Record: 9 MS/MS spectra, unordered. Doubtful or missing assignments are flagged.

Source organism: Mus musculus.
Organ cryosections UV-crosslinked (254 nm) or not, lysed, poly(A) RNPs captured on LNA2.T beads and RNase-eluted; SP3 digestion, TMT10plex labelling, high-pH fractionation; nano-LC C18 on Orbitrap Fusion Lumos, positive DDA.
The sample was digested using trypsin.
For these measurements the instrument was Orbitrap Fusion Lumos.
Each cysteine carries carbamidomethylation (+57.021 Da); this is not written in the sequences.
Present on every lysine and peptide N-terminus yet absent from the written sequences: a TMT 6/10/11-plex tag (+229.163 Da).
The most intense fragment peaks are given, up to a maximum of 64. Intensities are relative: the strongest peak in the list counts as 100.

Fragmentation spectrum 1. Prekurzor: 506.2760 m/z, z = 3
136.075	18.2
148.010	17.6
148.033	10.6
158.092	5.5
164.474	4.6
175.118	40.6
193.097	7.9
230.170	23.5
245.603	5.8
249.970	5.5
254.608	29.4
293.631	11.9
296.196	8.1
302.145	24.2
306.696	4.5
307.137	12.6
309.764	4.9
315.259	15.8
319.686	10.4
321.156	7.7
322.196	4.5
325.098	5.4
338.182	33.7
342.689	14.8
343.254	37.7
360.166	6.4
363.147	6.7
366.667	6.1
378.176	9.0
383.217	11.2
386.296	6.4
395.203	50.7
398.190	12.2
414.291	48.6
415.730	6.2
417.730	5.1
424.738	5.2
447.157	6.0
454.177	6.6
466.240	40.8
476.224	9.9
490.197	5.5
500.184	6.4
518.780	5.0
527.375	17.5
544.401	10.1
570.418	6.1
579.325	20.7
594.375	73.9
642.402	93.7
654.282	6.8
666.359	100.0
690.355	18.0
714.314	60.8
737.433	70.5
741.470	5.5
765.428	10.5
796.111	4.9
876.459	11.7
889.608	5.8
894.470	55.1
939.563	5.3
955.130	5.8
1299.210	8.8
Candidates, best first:
1. LALDVEIATYR plus an aluminium ion in place of three protons (+23.958 Da), site not determined (0.90)
Peaks accounted for:
- y1, 175.118
- y2, 338.182
- b1, 343.254
- b2, 414.291
- b3, 527.375
- b4, 666.359
- b5, 765.428
- b6, 894.470
- y1-NH3, 158.092
- y2-NH3, 321.156
- b6-H2O, 876.459
- a1, 315.259
- a2, 386.296
- a5, 737.433
- immonium Y, 136.075
- tag ion, 230.170

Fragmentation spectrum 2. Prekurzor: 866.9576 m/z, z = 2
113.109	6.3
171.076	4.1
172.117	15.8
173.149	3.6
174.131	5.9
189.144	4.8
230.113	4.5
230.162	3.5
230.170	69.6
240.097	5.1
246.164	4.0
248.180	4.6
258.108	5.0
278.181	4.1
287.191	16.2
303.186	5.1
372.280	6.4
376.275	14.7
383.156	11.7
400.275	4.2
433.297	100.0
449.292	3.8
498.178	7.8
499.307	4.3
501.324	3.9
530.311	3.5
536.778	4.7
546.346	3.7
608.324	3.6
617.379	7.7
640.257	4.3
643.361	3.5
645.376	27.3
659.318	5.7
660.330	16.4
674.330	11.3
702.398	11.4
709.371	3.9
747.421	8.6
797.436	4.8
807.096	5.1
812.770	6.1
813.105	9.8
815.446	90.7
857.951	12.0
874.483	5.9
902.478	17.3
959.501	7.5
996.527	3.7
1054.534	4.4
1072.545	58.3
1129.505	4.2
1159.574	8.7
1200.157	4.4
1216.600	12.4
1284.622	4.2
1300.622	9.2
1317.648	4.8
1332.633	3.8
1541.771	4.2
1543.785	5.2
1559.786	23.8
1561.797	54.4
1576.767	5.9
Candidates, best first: no reliable match

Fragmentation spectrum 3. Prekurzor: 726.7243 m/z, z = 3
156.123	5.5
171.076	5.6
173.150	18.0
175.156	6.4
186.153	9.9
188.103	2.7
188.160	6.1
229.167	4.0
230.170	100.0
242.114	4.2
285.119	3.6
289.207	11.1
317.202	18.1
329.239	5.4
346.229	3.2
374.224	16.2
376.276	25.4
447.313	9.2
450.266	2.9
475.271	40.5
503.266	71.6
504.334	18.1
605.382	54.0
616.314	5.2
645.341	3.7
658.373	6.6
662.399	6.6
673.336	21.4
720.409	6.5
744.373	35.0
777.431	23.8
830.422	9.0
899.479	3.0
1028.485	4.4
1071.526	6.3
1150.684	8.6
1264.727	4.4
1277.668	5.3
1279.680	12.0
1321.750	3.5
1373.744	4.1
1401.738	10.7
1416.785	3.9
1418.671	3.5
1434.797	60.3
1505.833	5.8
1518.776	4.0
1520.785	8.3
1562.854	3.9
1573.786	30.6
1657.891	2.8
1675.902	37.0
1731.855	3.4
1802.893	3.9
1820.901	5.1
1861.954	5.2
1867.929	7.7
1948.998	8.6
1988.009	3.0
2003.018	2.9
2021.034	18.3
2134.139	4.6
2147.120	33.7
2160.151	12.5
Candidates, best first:
1. SGKFTQQDIDEAK with an aluminium ion in place of three protons (+23.958 Da); the site is not settled (0.30)
Peaks accounted for:
- y1, 376.276
- y2, 447.313
- y12, 1861.954
- b1, 317.202
- b2, 374.224
- b11, 1731.855
- b12, 1802.893
- a1, 289.207
- a2, 346.229
- tag ion, 230.170

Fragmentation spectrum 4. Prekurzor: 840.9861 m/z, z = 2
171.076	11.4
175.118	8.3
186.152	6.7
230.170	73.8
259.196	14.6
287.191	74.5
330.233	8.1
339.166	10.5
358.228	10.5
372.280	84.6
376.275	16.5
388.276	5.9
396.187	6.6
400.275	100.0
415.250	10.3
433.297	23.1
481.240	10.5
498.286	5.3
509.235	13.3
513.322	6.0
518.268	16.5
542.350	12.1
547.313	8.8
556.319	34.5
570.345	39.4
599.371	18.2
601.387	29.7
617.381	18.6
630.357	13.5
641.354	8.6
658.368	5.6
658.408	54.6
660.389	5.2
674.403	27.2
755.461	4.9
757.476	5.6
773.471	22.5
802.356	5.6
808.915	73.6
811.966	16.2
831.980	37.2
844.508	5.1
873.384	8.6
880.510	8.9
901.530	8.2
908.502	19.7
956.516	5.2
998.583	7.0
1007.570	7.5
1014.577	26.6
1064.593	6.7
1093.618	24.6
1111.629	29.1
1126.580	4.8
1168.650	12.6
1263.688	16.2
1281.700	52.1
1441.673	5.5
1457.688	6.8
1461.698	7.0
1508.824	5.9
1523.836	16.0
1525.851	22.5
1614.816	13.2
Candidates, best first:
1. GLP[+15.9949]GPP[+15.9949]GAVGP[+15.9949]AGK (0.70)
Peaks accounted for:
- y1, 376.275
- y2, 433.297
- y4, 617.381
- y5, 674.403
- y6, 773.471
- y7, 844.508
- y8, 901.530
- y9, 1014.577
- y10, 1111.629
- y10++, 556.319
- y11, 1168.650
- y12, 1281.700
- y12++, 641.354
- b1, 287.191
- b2, 400.275
- b3, 513.322
- b4, 570.345
- b8, 908.502
- b9, 1007.570
- b10, 1064.593
- y4-H2O, 599.371
- a1, 259.196
- a2, 372.280
- a4, 542.350
- a8, 880.510
- precursor-H2O++, 831.980
- int. P[+15.9949]G, 171.076
- int. PP[+15.9949]GA, 339.166
- int. P[+15.9949]GPP[+15.9949]GA, 509.235
- tag ion, 230.170

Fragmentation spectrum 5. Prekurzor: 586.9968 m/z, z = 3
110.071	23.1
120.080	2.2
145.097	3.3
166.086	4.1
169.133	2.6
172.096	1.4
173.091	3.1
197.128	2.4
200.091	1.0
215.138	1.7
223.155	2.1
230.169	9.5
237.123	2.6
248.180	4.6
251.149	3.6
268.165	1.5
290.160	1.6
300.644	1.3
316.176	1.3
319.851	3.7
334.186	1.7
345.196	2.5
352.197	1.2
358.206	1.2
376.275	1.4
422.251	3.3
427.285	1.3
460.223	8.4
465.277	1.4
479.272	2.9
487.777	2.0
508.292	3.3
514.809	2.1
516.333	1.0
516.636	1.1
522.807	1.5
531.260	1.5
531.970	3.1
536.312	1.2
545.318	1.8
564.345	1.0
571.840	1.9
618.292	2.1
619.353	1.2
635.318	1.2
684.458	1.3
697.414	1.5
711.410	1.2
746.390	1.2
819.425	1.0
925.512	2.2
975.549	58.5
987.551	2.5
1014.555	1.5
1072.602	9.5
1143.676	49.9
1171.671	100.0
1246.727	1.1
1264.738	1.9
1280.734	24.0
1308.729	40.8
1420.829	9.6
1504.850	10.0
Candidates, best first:
1. DDASKPVHLTAF (0.99)
Peaks accounted for:
- y1, 166.086
- y2, 237.123
- b1, 345.196
- b2, 460.223
- b3, 531.260
- b4, 618.292
- b5, 975.549
- b6, 1072.602
- b7, 1171.671
- b8, 1308.729
- b9++, 711.410
- b5-H2O++, 479.272
- b10-H2O, 1504.850
- a7, 1143.676
- a8, 1280.734
- int. TA-CO, 145.097
- int. PV-CO, 169.133
- int. TA, 173.091
- int. PV, 197.128
- int. LT, 215.138
- int. HL-CO, 223.155
- int. HL, 251.149
- int. PVH, 334.186
- int. HLT, 352.197
- int. ASK, 516.333
- int. PVHLTA, 619.353
- immonium H, 110.071
- immonium F, 120.080
- tag ion, 230.169

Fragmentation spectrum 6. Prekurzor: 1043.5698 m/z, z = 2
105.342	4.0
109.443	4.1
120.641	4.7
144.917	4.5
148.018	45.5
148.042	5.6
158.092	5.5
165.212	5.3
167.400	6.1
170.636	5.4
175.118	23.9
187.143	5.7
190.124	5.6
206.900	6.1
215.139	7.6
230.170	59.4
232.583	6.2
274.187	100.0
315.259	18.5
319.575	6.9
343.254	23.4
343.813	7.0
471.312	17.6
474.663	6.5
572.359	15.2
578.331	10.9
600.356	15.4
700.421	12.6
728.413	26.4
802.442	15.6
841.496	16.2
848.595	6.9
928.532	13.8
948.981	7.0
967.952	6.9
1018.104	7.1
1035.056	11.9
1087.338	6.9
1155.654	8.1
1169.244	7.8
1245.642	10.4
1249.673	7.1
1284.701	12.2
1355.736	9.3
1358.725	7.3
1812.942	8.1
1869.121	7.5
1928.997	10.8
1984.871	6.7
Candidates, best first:
1. IQEQISNLEAQITDVR (0.99)
Peaks accounted for:
- y1, 175.118
- y2, 274.187
- y7, 802.442
- y11, 1245.642
- y12, 1358.725
- b1, 343.254
- b2, 471.312
- b3, 600.356
- b4, 728.413
- b5, 841.496
- b6, 928.532
- b8, 1155.654
- b9, 1284.701
- b10, 1355.736
- b14, 1812.942
- y1-NH3, 158.092
- a1, 315.259
- a3, 572.359
- a4, 700.421
- precursor-NH3++, 1035.056
- int. IT-CO, 187.143
- int. IT, 215.139
- tag ion, 230.170

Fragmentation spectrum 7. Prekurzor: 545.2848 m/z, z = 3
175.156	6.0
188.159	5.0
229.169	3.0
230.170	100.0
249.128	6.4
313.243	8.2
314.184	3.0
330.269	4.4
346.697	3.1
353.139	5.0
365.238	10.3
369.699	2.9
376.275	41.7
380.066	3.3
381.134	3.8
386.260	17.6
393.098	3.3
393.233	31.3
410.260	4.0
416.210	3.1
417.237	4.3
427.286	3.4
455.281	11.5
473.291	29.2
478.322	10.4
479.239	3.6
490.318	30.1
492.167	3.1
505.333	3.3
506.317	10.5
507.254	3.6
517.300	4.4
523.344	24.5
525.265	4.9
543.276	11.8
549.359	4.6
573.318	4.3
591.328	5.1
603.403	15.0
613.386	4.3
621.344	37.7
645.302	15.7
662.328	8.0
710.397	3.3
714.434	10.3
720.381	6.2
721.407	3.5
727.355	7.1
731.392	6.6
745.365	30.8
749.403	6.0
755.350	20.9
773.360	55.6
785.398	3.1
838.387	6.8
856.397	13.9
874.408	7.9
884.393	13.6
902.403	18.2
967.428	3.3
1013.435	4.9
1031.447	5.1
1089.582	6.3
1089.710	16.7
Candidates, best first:
1. YIDQEELNK + an aluminium ion in place of three protons (+23.958 Da) (site open) (0.90)
Peaks accounted for:
- y1, 376.275
- y2, 490.318
- y3, 603.403
- y6++, 507.254
- b1, 393.233
- b2, 506.317
- b3, 621.344
- b4, 749.403
- b5, 902.403
- b6, 1031.447
- y2-NH3, 473.291
- y4-H2O, 714.434
- b4-H2O, 731.392
- b5-H2O, 884.393
- b6-H2O, 1013.435
- a1, 365.238
- a2, 478.322
- a4, 721.407
- a5, 874.408
- tag ion, 230.170

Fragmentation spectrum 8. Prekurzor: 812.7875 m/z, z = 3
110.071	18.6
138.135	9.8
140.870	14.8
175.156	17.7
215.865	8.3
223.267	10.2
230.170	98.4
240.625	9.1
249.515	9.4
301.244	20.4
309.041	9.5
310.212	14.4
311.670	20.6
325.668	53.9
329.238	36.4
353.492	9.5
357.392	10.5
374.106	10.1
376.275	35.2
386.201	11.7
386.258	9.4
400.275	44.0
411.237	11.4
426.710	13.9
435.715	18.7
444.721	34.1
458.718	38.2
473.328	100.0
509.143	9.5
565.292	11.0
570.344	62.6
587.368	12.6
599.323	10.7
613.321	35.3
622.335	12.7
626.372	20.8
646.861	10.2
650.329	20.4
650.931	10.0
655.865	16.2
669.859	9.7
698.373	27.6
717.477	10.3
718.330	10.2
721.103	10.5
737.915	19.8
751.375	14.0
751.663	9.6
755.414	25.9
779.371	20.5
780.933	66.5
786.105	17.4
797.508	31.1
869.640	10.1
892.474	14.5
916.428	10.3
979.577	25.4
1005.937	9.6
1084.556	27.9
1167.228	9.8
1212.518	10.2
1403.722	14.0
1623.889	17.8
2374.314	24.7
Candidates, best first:
1. VAPEEHPVLLTEAPLNPK, carrying an aluminium ion in place of three protons (+23.958 Da) at an undetermined site (0.90)
Peaks accounted for:
- y1, 376.275
- y2, 473.328
- y3, 587.368
- y5, 797.508
- b1, 329.238
- b2, 400.275
- b4, 650.329
- b5, 779.371
- b6, 916.428
- b6++, 458.718
- b9++, 613.321
- b10++, 669.859
- y3-NH3, 570.344
- y7-H2O, 979.577
- a1, 301.244
- a4, 622.335
- a5, 751.375
- int. PVL, 310.212
- immonium H, 110.071
- tag ion, 230.170

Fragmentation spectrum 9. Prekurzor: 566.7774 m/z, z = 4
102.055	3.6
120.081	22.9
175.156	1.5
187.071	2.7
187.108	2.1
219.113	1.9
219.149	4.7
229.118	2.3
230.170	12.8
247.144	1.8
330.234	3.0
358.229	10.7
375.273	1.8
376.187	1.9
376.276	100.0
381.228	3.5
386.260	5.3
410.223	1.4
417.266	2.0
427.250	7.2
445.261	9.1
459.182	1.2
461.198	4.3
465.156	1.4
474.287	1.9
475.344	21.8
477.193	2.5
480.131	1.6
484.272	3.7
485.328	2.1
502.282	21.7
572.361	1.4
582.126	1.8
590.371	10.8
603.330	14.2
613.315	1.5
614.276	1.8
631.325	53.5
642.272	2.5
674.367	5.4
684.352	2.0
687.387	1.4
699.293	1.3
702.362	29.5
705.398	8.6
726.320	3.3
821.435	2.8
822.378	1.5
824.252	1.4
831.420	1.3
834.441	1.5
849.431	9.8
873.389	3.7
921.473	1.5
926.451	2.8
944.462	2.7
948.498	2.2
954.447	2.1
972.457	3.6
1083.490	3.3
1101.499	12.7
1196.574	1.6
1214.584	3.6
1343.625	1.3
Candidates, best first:
1. QSGEAFVELESEDDVK with an aluminium ion in place of three protons (+23.958 Da); the site is not settled (0.90)
Peaks accounted for:
- y1, 376.276
- y2, 475.344
- y3, 590.371
- y4, 705.398
- y5, 834.441
- y6, 921.473
- b1, 358.229
- b2, 445.261
- b3, 502.282
- b4, 631.325
- b5, 702.362
- b6, 849.431
- b7, 948.498
- b8, 1101.499
- b9, 1214.584
- b10, 1343.625
- y3-H2O, 572.361
- y4-H2O, 687.387
- b2-H2O, 427.250
- b3-H2O, 484.272
- b4-H2O, 613.315
- b5-H2O, 684.352
- b6-H2O, 831.420
- b8-H2O, 1083.490
- b9-H2O, 1196.574
- a1, 330.234
- a2, 417.266
- a3, 474.287
- a4, 603.330
- a5, 674.367
- a6, 821.435
- int. GE, 187.071
- int. AF, 219.113
- int. FV-CO, 219.149
- int. FV, 247.144
- immonium E, 102.055
- immonium F, 120.081
- tag ion, 230.170